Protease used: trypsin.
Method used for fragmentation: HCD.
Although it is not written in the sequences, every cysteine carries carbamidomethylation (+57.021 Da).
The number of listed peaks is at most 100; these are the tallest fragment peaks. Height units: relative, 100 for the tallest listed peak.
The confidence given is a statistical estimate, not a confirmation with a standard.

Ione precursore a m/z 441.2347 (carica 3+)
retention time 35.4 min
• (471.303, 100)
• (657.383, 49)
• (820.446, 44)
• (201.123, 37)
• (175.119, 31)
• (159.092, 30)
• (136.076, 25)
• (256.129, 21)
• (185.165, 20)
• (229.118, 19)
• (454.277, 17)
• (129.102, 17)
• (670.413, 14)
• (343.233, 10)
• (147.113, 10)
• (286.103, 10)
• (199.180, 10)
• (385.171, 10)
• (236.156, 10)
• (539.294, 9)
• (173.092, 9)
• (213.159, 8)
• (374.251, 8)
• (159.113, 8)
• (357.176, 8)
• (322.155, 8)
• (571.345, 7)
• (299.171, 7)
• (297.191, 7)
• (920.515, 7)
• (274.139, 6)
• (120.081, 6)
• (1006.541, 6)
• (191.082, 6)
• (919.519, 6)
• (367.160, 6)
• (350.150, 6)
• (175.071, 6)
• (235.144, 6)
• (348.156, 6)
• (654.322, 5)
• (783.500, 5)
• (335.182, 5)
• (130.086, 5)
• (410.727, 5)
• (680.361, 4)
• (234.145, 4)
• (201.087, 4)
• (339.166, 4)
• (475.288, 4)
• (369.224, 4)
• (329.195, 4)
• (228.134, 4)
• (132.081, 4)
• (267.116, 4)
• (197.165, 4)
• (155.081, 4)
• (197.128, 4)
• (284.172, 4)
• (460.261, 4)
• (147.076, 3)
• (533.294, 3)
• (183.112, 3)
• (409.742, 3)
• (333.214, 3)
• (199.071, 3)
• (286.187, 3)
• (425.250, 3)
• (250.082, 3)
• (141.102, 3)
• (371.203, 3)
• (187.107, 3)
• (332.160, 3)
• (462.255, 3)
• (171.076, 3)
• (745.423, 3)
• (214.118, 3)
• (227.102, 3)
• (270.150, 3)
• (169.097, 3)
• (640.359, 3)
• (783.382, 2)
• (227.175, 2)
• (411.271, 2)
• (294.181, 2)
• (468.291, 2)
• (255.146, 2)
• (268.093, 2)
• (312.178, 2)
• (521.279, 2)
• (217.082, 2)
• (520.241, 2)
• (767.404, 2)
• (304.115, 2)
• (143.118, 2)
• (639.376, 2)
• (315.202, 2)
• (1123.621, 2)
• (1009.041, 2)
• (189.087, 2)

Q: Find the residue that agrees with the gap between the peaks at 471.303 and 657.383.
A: They sit 186.080 apart, and that matches tryptophan (W) (residue mass 186.079).

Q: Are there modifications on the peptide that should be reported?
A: No, there is none to report.

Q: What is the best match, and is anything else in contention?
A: VESSVYWPAKR
Posterior probability: 99%

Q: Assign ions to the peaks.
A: 175.119 is y1 | 374.251 is y3 | 471.303 is y4 | 236.156 is y4^2 | 657.383 is y5 | 329.195 is y5^2 | 820.446 is y6 | 410.727 is y6^2 | 919.519 is y7 | 460.261 is y7^2 | 1006.541 is y8 | 229.118 is b2 | 286.187 is y2-17 | 454.277 is y4-17 | 640.359 is y5-17 | 385.171 is b4-18 | 201.123 is a2 | 141.102 is internal PA-28 | 147.076 is internal SS-28 | 159.113 is internal SV-28 | 169.097 is internal PA | 175.071 is internal SS | 187.107 is internal SV | 189.087 is internal ES-28 | 199.071 is internal ES-18 | 217.082 is internal ES | 256.129 is internal SSV-18 | 274.139 is internal SSV | 286.103 is internal ESS-18 | 297.191 is internal PAK | 304.115 is internal ESS | 322.155 is internal YW-28 | 350.150 is internal YW | 136.076 is immonium Y | 159.092 is immonium W | 920.515 is y7+i

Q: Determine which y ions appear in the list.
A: y1, y3, y4, y5, y6, y7 and y8.